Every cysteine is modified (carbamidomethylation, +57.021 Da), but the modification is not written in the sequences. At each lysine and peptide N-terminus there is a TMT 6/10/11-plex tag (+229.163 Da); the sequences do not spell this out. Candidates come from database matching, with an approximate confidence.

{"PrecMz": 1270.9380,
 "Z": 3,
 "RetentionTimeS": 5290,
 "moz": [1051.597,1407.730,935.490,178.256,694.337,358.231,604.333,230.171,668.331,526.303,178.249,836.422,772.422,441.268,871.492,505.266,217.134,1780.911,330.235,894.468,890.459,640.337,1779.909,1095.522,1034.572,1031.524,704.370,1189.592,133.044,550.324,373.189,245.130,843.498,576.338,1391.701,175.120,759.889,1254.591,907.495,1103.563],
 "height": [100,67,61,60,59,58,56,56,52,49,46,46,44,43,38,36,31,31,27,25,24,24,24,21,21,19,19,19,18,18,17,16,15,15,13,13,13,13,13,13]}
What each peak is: 1051.597 is y6, 1407.730 is y10, 935.490 is b6, 694.337 is y5, 358.231 is b1, 604.333 is b3-CH4SO, 230.171 is intact tag, 668.331 is b3, 526.303 is y6(2+), 836.422 is b5, 772.422 is b5-CH4SO, 441.268 is b2-CH4SO, 871.492 is b6-CH4SO, 505.266 is b2, 217.134 is int PF-CO, 1780.911 is y13 M+1, 330.235 is a1, 890.459 is y13(2+), 640.337 is a3, 1779.909 is y13, 1095.522 is b7, 1034.572 is y6-NH3, 1031.524 is b7-CH4SO, 704.370 is y10(2+), 1189.592 is b9-CH4SO, 133.044 is immonium C(cam), 373.189 is int PFQ, 245.130 is int PF, 175.120 is y1, 759.889 is y11-NH3(2+), 907.495 is a6
Likeliest peptide: QM(ox)YPAVCASCGVDTM(ox)VPFQPSGDKPVYCR
Confidence in the match: 0.90
Other candidates: none
Monoisotopic mass: 3809.7750 Da
Precursor mass error: +4.5 ppm
Matched intensity: 84%
Bonds covered: 11 of 28
Protein: Uncharacterized protein (Dhaf_0281, B8G0T0)
Taxon: Desulfitobacterium hafniense
Precursor neutral mass: 3809.792 Da
Residues whose order the peaks leave open: P4-A5, A8-V16, P17-Q19, P20-D23, P25-C28

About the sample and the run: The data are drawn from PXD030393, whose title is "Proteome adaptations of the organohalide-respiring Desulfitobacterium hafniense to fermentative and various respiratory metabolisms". Sample: Desulfitobacterium hafniense DCB-2. The digestion used trypsin. For these measurements the instrument was Orbitrap Fusion Lumos and fragmentation was done by HCD.